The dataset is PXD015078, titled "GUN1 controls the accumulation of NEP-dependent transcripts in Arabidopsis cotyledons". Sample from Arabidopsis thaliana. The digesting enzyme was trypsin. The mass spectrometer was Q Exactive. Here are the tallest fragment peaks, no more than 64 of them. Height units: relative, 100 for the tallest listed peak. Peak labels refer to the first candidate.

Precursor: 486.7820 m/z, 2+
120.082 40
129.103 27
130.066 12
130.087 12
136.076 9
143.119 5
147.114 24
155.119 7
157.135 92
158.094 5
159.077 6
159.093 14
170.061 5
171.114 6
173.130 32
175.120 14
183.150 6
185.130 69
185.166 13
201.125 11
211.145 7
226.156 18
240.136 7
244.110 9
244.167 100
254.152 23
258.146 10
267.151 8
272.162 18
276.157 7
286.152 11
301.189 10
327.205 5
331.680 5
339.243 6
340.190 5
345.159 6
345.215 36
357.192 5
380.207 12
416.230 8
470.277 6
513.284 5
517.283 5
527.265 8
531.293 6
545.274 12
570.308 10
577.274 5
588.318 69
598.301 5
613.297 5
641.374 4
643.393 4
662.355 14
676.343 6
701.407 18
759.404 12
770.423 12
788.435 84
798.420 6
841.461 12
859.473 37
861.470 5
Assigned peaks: 129.103 [y1-H2O]; 130.087 [y1-NH3]; 143.119 [LG-CO internal]; 147.114 [y1]; 157.135 [a2]; 159.077 [AS internal]; 159.093 [imm(W)]; 171.114 [LG internal]; 173.130 [SL-CO internal]; 185.130 [b2]; 201.125 [SL internal]; 226.156 [y2-H2O]; 240.136 [SLG-H2O internal]; 244.110 [GW internal]; 244.167 [y2]; 254.152 [b3-H2O]; 258.146 [SLG internal]; 272.162 [b3]; 286.152 [y5-NH3^2+]; 327.205 [y3-H2O]; 345.159 [GWT internal]; 345.215 [y3]; 357.192 [LGW internal]; 513.284 [y4-H2O]; 531.293 [y4]; 570.308 [y5-H2O]; 588.318 [y5]; 701.407 [y6]; 770.423 [y7-H2O]; 788.435 [y7]; 841.461 [y8-H2O]; 859.473 [y8]
Matches:
- LASLGWTPK - high
Modifications: none; Calculated monoisotopic mass: 971.5440 Da; Error: +5.6 ppm; Matched intensity: 74%; Cleavages seen: 8 of 8; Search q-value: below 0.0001; Order not shown by the fragments: none